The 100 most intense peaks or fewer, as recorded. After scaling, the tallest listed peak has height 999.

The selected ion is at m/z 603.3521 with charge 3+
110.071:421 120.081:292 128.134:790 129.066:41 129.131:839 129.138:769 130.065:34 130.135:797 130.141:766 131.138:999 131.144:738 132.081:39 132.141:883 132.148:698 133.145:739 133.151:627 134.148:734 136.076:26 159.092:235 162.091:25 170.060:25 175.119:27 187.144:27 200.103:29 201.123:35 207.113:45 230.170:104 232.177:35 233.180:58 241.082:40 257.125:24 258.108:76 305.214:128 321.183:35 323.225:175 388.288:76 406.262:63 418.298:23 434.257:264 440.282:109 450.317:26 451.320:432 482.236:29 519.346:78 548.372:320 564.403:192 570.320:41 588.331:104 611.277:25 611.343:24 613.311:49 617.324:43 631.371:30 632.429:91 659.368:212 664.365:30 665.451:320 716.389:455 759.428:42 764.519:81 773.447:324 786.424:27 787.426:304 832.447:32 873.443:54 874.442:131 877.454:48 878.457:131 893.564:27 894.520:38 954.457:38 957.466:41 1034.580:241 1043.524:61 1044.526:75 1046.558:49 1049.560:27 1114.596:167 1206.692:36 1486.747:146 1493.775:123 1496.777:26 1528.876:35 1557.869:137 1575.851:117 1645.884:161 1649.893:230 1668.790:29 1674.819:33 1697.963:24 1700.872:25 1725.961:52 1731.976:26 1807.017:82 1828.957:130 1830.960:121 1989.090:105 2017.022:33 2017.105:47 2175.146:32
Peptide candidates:
- [TMTpro]-EPGAGAQEVTLK[TMTpro], 99%
PTMs: a TMTpro tag on the N-terminus and a TMTpro tag on K12
Calculated monoisotopic mass: 1807.0337 Da
Error: +0.4 ppm
Measured neutral mass: 1807.034 Da
Explained peaks:
- 451.320: y1
- 564.403: y2
- 665.451: y3
- 764.519: y4
- 893.564: y5
- 434.257: b1
- 588.331: b3
- 659.368: b4
- 716.389: b5
- 787.426: b6
- 1044.526: b8
- 570.320: b3-H2O
- 406.262: a1
- 631.371: a4
- 759.428: a6
- 200.103: internal AGA
- 257.125: internal GAQ
- 482.236: internal PGAGAQ
- 305.214: tag ion
- 128.134: reporter ion
- 129.131: reporter ion
- 129.138: reporter ion
- 130.135: reporter ion
- 130.141: reporter ion
- 131.138: reporter ion
- 131.144: reporter ion
- 132.141: reporter ion
- 132.148: reporter ion
- 133.145: reporter ion
- 133.151: reporter ion
- 134.148: reporter ion

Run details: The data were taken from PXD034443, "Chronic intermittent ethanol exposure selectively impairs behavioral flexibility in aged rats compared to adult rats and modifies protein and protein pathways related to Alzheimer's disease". The origin of the sample is Rattus norvegicus. Sample details: material: hippocampus; time: aged (70 weeks old at start); tmt mix: ethanol gavage and water gavage rats; fraction: 20. Peptides were generated by digestion with trypsin. The spectra were recorded on Q Exactive HF.